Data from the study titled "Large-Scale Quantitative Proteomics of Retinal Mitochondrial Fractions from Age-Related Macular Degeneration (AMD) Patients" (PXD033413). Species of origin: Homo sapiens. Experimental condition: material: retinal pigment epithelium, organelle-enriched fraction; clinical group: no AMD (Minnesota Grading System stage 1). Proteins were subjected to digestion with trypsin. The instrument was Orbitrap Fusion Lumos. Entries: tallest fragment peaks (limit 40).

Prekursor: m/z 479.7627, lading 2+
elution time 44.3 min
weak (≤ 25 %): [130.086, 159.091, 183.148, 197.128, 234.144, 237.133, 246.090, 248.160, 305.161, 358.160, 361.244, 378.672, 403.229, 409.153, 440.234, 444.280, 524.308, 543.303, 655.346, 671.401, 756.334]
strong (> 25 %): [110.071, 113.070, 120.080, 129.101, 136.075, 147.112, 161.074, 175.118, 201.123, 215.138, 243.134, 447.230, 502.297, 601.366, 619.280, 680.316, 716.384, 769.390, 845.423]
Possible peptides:
  LEDVVIDR, probability 0.99
PTMs: none | Precursor error: -2.4 ppm | Matched intensity: 21% | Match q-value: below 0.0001 | Residues the ladder does not order: L1-E2, I6-D7
Peak identities: y1 +R = 175.118 | y3 +ID = 403.229 | y4 +V = 502.297 | y5 +V = 601.366 | b2 +LE = 243.134 | b3 +D = 358.160 | a2 = 215.138
Probable co-eluting peptide: GMNMYLTK/2 at m/z 479.23, with y1 = 147.112 | y2 = 248.160 | y3 = 361.244 | y4 = 524.308 | y5 = 655.346 | y6 = 769.390